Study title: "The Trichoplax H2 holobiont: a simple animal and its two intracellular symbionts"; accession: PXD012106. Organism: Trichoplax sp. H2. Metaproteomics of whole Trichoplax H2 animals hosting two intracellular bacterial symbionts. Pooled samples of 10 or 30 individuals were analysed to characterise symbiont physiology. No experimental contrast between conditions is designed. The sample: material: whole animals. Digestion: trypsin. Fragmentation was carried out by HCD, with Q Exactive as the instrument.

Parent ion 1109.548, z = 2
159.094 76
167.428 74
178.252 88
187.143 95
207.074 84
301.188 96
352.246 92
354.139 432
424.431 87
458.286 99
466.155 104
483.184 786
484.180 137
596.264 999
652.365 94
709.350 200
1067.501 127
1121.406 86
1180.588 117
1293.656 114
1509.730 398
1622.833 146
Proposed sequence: [Gln->pyro-Glu]-QNQEIISEIIENGDGTFTVK
Conf.: good, 90%
Alternative assignments: none
Mods: cyclisation to pyroglutamate on the N-terminus; Stretches of unproven order: Q1-Q3, S7-E8, E11-D14, G15-K20
Interpreted peaks:
159.094 76 unassigned
167.428 74 unassigned
178.252 88 unassigned
187.143 95 unassigned
207.074 84 unassigned
301.188 96 unassigned
352.246 92 unassigned
354.139 432 b3+
424.431 87 unassigned
458.286 99 unassigned
466.155 104 b4-NH3+
483.184 786 b4+
484.180 137 unassigned
596.264 999 b5+
652.365 94 y6+
709.350 200 b6+
1067.501 127 y10+
1121.406 86 unassigned
1180.588 117 y11+
1293.656 114 y12+
1509.730 398 y14+
1622.833 146 y15+